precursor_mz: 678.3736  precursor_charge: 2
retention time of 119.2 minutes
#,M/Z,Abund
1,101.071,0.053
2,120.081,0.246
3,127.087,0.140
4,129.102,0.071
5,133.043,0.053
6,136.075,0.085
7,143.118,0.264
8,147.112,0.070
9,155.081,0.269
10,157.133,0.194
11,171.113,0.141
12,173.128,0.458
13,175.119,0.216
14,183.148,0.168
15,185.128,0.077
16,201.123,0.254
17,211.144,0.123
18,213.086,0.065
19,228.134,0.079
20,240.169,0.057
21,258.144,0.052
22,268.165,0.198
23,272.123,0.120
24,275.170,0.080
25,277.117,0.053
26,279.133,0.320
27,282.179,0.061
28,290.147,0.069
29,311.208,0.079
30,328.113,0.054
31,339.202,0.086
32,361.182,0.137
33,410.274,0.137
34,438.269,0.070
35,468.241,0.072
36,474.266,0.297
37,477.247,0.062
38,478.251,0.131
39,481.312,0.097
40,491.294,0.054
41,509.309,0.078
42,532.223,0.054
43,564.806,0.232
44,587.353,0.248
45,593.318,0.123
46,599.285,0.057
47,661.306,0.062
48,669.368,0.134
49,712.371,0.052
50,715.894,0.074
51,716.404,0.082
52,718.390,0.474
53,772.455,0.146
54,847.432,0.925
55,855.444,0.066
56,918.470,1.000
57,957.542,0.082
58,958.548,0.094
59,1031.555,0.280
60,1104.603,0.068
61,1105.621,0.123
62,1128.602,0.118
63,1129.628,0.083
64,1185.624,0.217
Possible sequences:
1. GLGPLAEMILADR (confident)
Calculated mass: 1354.7279 Da | Explained intensity: 66% | Bond coverage: 11 of 12 | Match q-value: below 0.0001 | Observed mass: 1354.733 Da | Order taken from the database: G1-L2
Fragment annotation:
127.087: int(GP-28)
143.118: a2
155.081: int(GP)
157.133: int(LA-28)
171.113: b2
175.119: y1
183.148: int(PL-28)
185.128: int(LA)
211.144: int(PL)
228.134: b3
268.165: int(LGP)
282.179: int(PLA)
290.147: y2
339.202: int(GPLA)
361.182: y3
410.274: a5
438.269: b5
474.266: y4
481.312: a6
491.294: b6-18
509.309: b6
564.806: y10^2
587.353: y5
593.318: y11^2
669.368: prec-18^2
718.390: y6
847.432: y7
918.470: y8
1031.555: y9
1128.602: y10
1185.624: y11

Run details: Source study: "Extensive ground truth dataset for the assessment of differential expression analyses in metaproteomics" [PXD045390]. The proteins had been digested by trypsin. Spectra from Orbitrap Exploris 480, fragmentation method HCD.